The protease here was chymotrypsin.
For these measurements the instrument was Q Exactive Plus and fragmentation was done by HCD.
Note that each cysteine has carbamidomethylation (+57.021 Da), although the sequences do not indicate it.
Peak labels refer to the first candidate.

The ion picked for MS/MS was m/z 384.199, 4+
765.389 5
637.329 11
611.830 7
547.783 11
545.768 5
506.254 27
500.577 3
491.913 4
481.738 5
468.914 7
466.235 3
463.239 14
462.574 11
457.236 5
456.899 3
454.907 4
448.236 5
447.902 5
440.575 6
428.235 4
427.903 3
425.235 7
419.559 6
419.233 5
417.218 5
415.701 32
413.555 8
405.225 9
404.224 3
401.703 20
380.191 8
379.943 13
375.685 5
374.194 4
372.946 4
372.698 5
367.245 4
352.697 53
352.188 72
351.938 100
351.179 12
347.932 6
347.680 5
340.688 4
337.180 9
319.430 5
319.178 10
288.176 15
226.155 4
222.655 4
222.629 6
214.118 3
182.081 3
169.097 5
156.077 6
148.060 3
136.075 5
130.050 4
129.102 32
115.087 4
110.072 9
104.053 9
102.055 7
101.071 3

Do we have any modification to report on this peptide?
Negative.

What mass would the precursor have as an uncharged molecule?
Using (m/z − 1.00728) × 4, the mass is 1532.767 Da.

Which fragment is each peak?
148.06 y1 +E; 352.70 y5(2+); 417.22 y6(2+) +E; 481.74 y7(2+) +E; 545.77 y8(2+) +Q; 222.63 b3(2+) +MRR; 351.18 b5(2+) +QE; 415.70 b6(2+) +E; 419.23 b9(3+) +LRR; 130.05 y1-18; 214.12 b3-17(2+); 463.24 b7-18(2+); 379.94 precursor-17(4+); 101.07 imm(Q); 102.06 imm(E); 104.05 imm(M); 380.19 precursor-17(4+)+i

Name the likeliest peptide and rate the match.
MRRQEELRRME
Reliability: high, 99%
Other possibilities: -

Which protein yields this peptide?
Non-POU domain-containing octamer-binding protein (NONO, Q15233), residues 317 to 327; it is shared, with other genes numbering 1.